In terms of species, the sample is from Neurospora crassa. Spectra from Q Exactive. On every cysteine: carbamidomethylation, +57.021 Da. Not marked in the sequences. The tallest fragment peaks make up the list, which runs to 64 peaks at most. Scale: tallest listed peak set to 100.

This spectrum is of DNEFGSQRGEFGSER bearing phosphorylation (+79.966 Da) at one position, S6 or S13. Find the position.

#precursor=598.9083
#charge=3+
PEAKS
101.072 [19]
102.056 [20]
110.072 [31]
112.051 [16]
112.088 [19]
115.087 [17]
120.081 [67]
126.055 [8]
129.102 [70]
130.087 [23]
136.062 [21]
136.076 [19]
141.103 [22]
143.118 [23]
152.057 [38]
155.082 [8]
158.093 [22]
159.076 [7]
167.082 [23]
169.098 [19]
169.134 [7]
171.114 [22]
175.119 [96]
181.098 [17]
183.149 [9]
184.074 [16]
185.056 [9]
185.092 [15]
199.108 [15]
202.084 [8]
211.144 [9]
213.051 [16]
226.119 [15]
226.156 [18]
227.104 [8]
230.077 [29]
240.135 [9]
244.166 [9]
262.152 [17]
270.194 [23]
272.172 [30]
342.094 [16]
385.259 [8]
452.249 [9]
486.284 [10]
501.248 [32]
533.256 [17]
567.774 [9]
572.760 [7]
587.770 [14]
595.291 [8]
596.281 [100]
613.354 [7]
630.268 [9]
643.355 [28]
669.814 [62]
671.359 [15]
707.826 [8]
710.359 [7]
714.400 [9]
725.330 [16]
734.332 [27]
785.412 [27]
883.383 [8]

A fit to y9²⁺ at 533.256 and y5 at 595.291 is obtained with S6 and not with S13. S6 bears the modification, and the peptide is DNEFGS[Phospho]QRGEFGSER.

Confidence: very strong
Matched peaks:
immonium Q: 101.072
immonium E: 102.056
immonium R-NH3: 112.088
immonium F: 120.081
y1-NH3: 158.093
y1: 175.119
a2: 202.084
b2-NH3: 213.051
b2: 230.077
b3-NH3: 342.094
y9²⁺: 533.256
y10-H3PO4²⁺: 567.774
y5: 595.291
y11-H3PO4²⁺: 596.281
y12-H3PO4²⁺: 669.814
y13-H3PO4²⁺: 734.332